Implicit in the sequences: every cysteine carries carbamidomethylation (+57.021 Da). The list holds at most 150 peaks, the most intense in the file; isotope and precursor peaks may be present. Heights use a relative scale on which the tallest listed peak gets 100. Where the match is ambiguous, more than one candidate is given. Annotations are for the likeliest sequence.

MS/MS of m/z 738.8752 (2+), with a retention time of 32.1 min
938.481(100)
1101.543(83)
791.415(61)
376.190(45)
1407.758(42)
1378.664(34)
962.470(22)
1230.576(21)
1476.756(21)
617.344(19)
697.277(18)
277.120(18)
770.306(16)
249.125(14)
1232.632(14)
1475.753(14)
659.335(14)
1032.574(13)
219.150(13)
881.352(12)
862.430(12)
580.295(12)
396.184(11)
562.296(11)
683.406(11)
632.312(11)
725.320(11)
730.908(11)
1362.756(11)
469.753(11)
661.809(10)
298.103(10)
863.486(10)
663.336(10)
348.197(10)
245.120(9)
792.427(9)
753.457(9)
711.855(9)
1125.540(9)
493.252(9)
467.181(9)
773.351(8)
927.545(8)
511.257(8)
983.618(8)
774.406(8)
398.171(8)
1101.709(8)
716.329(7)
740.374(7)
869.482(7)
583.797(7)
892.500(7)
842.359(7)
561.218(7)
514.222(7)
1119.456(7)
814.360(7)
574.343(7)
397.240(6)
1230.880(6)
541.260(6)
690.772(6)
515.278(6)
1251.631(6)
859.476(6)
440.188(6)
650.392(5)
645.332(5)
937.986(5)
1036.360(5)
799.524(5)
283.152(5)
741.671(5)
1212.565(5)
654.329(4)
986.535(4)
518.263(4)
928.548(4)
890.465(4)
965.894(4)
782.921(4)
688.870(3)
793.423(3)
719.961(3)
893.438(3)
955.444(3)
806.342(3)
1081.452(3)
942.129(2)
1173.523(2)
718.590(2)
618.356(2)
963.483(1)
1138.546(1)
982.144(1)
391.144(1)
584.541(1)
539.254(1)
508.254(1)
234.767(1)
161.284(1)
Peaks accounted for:
- y5, 617.344
- y7, 791.415
- y8, 938.481
- y8²⁺, 469.753
- y9, 1101.543
- y10, 1230.576
- b3, 376.190
- b4, 539.254
- b6, 773.351
- y10-H2O, 1212.565
- b7-H2O, 842.359
- a2, 219.150
- a3, 348.197
- a4, 511.257
- int(YFS), 398.171
Possible sequences: {"VFEYFSSVEIEK": "almost certain, 98%"}
Modifications: none
Molecular formula: C70H101N13O22
Precursor mass error: +11.8 ppm
Bond coverage: 6 of 11
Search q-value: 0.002
Measured neutral mass: 1475.736 Da
Stretches of unproven order: V1-F2, V8-K12

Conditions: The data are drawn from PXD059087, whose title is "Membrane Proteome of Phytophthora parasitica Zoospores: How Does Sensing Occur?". The sample is from Phytophthora nicotianae. Digestion protease: trypsin. MS used: timsTOF Pro.